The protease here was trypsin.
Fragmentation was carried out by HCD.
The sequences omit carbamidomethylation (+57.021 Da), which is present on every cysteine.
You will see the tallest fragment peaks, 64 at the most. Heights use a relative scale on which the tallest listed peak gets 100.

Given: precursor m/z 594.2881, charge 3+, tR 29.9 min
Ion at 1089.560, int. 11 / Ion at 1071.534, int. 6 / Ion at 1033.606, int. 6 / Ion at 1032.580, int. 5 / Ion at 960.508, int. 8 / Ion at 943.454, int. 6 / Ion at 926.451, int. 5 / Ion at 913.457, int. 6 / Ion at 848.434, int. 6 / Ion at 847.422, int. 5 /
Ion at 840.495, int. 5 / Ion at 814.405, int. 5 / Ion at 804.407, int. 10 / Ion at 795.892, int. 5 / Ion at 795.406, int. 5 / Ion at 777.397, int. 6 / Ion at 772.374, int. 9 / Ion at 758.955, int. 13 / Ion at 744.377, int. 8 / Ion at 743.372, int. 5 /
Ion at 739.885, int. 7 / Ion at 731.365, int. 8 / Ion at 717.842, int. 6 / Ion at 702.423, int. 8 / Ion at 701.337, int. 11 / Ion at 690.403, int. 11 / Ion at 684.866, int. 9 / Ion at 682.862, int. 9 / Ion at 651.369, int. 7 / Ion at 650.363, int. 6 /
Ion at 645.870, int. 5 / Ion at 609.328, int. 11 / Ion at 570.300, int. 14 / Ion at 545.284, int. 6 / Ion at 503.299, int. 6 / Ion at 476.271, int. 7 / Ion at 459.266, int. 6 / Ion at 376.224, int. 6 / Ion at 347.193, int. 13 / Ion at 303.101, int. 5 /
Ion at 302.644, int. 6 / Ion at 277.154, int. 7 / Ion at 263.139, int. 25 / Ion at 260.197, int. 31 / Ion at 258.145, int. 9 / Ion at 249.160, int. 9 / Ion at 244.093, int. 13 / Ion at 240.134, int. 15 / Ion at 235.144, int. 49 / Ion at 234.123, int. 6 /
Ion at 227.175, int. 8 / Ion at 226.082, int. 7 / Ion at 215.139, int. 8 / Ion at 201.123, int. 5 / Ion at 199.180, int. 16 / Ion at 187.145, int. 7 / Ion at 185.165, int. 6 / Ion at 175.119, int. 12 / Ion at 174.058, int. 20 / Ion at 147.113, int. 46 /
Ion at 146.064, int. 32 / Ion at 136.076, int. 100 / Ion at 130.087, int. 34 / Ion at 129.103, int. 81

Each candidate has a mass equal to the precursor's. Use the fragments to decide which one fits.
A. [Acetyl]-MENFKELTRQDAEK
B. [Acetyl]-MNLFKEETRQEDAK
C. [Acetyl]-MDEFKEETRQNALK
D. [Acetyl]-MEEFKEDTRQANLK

Choice A, [Acetyl]-MENFKELTRQDAEK. Matched b and y fragment ions: 13 for A, 4 for B, 4 for C and 6 for D.

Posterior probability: 0.99
Peak assignments: y1-18 (129.103), y1 (147.113), y1-17 (130.087), a1 (146.064), b1 (174.058), y3 (347.193), y9 (1089.560), y10(2+) (609.328), y13(2+) (804.407), y11(2+) (682.862), y2-18 (258.145), y12-17(2+) (731.365), y8 (960.508), y12(2+) (739.885), y9-18 (1071.534), b11(2+) (717.842), y9(2+) (545.284), y13-18(2+) (795.406), y13-17(2+) (795.892), b2 (303.101), y7 (847.422)
Probable co-eluting peptide: RGGDIAMAYADTTLAEK (3+), giving b6 (570.300), b7 (701.337), b8 (772.374), y7 (777.397), y8 (848.434)